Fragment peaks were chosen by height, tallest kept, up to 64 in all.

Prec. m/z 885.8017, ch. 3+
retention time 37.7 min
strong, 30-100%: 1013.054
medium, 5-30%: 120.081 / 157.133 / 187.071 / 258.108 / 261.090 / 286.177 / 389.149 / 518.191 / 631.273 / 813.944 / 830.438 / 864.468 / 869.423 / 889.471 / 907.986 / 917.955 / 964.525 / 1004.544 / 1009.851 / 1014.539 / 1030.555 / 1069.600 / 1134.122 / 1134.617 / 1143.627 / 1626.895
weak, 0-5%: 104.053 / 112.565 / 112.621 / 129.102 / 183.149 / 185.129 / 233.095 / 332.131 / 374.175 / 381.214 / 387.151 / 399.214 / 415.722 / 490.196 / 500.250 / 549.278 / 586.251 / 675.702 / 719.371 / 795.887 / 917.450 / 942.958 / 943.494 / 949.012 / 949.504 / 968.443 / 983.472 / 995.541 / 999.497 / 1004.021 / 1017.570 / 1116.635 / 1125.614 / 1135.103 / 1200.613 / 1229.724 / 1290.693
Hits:
  DAAMELPLSTPNADIVKAVESAREK: 90%
PTMs: none
Chemical formula: C113H191N31O40S
Calculated mass: 2654.3585 Da
Precursor mass error: +9.3 ppm
Backbone bonds with an ion: 14 of 24
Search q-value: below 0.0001
Protein match: Phenylalanine--tRNA ligase beta subunit (pheT, B2UP38)
Observed mass: 2654.383 Da
Identified fragments: imm. M 104.05; y1-H2O 129.10; b2 187.07; int(ME-CO) 233.10; b3 258.11; int(ME) 261.09; int(MEL) 374.18; b4 389.15; a5 490.20; b5 518.19; b6 631.27; y6 719.37; y15^2 813.94; y16^2 864.47; y8 889.47; y17^2 907.99; y18^2 964.53; y19-NH3^2 1004.54; y19^2 1013.05; y9 1017.57; y20^2 1069.60; y10 1116.64; y21-NH3^2 1125.61; y21^2 1134.12; y21^2 M+1 1134.62; y11 1229.72; y15 1626.90

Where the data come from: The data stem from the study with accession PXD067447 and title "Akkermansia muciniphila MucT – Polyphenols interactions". Sample organism: Akkermansia muciniphila ATCC BAA-835. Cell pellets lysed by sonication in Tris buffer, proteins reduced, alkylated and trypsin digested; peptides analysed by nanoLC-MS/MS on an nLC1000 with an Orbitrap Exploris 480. Recorded for this sample: strain: MucT (ATCC BAA-835); material: cells; medium: basal medium; treatment: vehicle control; time: 21 h. For digestion, trypsin was used. The mass spectrometer used was Orbitrap Exploris 480, with HCD as the fragmentation method.